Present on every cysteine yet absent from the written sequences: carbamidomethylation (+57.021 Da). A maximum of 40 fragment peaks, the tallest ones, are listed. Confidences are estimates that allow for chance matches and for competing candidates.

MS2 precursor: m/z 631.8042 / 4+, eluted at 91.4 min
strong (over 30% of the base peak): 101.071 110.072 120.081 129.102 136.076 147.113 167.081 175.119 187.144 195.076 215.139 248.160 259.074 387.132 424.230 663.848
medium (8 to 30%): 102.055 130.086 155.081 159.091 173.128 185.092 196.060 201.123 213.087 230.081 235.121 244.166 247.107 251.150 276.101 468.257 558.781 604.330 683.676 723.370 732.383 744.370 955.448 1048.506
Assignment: EM[Oxidation]QADDELLHPLGPDDKNIETK
Est. probability: 90%
Modified residues: oxidation on M2
Elemental formula: C106H170N28O41S
Monoisotopic mass: 2523.1799 Da
Error: +3.1 ppm
Intensity explained: 51%
Cleavages seen: 8 of 21
Stretches of unproven order: E1-A4, D5-L9, P11-L12, G13-D15, D16-K17, N18-E20
Peak assignments:
m/z 147.113: y1
m/z 248.160: y2
m/z 604.330: y5
m/z 424.230: y7++
m/z 558.781: y10++
m/z 663.848: y12++
m/z 732.383: y13++
m/z 683.676: y18+++
m/z 129.102: y1-H2O
m/z 130.086: y1-NH3
m/z 723.370: y13-H2O++
m/z 213.087: b2-CH4SO
m/z 259.074: b2-H2O
m/z 387.132: b3-H2O
m/z 102.055: a1
m/z 101.071: immonium Q
m/z 110.072: immonium H

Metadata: Biological source: Homo sapiens. The sample: strain: primary erythroid progenitor (CFU-E) cells; material: whole cell lysate; clinical group: healthy donor; treatment: unstimulated, growth factor deprived; method: label-free LC-MS/MS, Q Exactive. Cleavage enzyme: trypsin. Fragmentation technique: HCD.